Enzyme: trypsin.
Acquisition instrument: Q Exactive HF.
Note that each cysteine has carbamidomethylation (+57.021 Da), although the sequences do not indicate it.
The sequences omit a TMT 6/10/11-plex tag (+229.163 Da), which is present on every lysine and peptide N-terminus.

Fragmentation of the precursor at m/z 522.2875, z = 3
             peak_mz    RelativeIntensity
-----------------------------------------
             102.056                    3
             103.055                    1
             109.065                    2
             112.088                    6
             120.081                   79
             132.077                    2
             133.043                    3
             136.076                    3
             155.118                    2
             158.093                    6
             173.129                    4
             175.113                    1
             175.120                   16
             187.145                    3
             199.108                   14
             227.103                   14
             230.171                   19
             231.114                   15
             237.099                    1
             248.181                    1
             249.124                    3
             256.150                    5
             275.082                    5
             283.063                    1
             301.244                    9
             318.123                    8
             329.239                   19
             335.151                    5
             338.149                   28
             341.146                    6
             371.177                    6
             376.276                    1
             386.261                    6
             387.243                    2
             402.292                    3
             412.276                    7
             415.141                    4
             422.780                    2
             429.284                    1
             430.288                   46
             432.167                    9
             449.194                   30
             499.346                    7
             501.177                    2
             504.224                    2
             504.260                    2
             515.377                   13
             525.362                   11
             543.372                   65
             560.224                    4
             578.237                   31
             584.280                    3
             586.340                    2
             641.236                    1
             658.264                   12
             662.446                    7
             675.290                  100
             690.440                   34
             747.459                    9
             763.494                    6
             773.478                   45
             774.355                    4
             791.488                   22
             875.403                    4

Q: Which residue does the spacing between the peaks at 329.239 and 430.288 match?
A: Gap 101.049: threonine (T), residue mass 101.048.

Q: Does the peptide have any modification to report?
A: No.

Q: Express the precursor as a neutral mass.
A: Subtract 1.00728 from the m/z and multiply the result by 3: 1563.841 Da.

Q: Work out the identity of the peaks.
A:
| m/z | ion |
|---|---|
| 175.12 | y1 +R |
| 335.15 | y2 +C |
| 449.19 | y3 +N |
| 578.24 | y4 +E |
| 675.29 | y5 +P |
| 338.15 | y5²⁺ |
| 774.36 | y6 +V |
| 875.40 | y7 +T |
| 329.24 | b1 +V |
| 430.29 | b2 +T |
| 543.37 | b3 +I |
| 690.44 | b4 +F |
| 791.49 | b5 +T |
| 158.09 | y1-NH3 |
| 318.12 | y2-NH3 |
| 432.17 | y3-NH3 |
| 560.22 | y4-H2O |
| 658.26 | y5-NH3 |
| 412.28 | b2-H2O |
| 525.36 | b3-H2O |
| 773.48 | b5-H2O |
| 301.24 | a1 |
| 402.29 | a2 |
| 515.38 | a3 |
| 662.45 | a4 |
| 763.49 | a5 |
| 199.11 | PE-CO internal |
| 227.10 | PE internal |
| 231.11 | FT-H2O internal |
| 249.12 | FT internal |
| 275.08 | NC internal |
| 341.15 | PEN internal |
| 501.18 | PENC internal |
| 102.06 | immonium E |
| 112.09 | immonium R-NH3 |
| 120.08 | immonium F |
| 133.04 | immonium C(cam) |
| 230.17 | whole tag |

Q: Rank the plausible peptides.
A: VTIFTVPENCR
Assignment confidence: high

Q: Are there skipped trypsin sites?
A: None were missed.

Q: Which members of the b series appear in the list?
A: b1, b2, b3, b4 and b5.

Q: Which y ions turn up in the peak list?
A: y1, y2, y3, y4, y5, y6 and y7.